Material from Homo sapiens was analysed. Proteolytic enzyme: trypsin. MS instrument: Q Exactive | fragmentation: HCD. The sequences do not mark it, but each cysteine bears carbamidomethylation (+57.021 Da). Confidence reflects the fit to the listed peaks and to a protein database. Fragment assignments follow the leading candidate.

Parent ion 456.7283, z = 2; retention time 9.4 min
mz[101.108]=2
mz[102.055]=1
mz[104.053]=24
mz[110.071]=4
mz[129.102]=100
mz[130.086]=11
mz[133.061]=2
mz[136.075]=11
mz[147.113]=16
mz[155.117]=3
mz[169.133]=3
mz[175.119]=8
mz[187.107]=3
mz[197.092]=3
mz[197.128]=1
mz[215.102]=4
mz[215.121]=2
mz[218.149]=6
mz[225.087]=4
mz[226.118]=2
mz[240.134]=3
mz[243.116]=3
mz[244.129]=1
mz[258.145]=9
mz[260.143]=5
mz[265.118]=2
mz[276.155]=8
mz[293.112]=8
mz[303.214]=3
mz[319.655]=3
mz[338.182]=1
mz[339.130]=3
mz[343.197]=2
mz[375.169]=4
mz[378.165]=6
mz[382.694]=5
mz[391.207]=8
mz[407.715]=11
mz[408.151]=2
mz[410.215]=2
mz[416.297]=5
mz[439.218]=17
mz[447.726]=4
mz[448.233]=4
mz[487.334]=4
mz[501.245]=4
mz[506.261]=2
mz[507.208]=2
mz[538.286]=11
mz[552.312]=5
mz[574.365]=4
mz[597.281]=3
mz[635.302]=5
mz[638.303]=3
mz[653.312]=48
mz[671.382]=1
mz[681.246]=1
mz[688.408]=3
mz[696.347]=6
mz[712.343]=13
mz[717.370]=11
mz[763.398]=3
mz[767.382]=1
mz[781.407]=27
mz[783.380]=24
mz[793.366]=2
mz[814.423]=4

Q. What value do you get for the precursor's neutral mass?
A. In daltons, 911.442, from (m/z − 1.00728) × 2.

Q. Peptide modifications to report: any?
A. None to report.

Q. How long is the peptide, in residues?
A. Peptide length = 7 residues.

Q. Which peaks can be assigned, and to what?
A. {"147.113": "y1 +K", "276.155": "y2 +E", "439.218": "y3 +Y", "538.286": "y4 +V", "653.312": "y5 +D", "781.407": "y6 +K", "391.207": "y6²⁺", "260.143": "b2 +MK", "375.169": "b3 +D", "129.102": "y1-H2O", "130.086": "y1-NH3", "258.145": "y2-H2O", "635.302": "y5-H2O", "763.398": "y6-H2O", "382.694": "y6-NH3²⁺", "243.116": "b2-NH3", "447.726": "parent-H2O²⁺", "187.107": "DV-CO internal", "215.102": "DV internal", "244.129": "KD internal", "265.118": "YE-CO internal", "293.112": "YE internal", "343.197": "KDV internal", "378.165": "DVY internal", "506.261": "KDVY internal", "507.208": "DVYE internal", "101.108": "K immonium", "102.055": "E immonium", "104.053": "M immonium", "136.075": "Y immonium"}

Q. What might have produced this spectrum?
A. MKDVYEK
Confidence: 0.99
Probable co-eluting peptide: VPPRMDAK/2 at m/z 457.25, with b2 197.128, y2 218.149, b6 696.347, y6 717.370, b7 767.382, y7 814.423